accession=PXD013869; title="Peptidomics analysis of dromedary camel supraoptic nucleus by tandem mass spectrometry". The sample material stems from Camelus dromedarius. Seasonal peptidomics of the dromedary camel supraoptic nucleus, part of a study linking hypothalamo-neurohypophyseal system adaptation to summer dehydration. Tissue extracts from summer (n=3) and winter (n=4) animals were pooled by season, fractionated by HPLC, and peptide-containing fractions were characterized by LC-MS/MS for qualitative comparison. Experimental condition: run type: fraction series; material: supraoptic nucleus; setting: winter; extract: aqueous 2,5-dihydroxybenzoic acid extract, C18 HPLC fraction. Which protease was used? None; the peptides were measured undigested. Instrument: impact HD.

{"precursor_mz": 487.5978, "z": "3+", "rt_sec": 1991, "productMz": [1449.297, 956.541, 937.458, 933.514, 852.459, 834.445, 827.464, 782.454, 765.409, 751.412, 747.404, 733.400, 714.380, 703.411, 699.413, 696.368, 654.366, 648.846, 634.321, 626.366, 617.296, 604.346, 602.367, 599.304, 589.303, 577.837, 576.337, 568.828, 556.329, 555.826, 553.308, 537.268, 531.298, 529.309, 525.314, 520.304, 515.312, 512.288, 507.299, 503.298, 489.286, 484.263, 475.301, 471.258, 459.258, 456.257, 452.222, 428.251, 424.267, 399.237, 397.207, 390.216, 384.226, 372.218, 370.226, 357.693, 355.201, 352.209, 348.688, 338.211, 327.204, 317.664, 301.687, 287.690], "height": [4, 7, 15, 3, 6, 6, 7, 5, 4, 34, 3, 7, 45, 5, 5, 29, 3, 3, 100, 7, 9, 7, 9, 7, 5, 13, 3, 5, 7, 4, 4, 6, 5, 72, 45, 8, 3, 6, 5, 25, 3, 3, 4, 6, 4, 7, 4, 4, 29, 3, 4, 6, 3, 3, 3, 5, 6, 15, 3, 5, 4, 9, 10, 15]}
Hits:
#1 TAAKSAPSIPKENF [probable]
Modified residues: none; Elemental formula: C65H105N17O21; Calculated monoisotopic mass: 1459.7671 Da; Precursor error: +3.1 ppm; Explained intensity: 34%; Bond coverage: 5 of 13; Order not shown by the fragments: T1-S5, A6-P7, K11-F14
Annotated peaks:
y5^2: 317.664
b8-H2O^2: 348.688
b4-NH3: 355.201
b8^2: 357.693
internal-KSAP: 384.226
b5: 459.258
b6-H2O: 512.288
y4: 537.268
y5-NH3: 617.296
y5: 634.321
b8-H2O: 696.368
b8: 714.380
y6: 747.404
b9: 827.464
y7: 834.445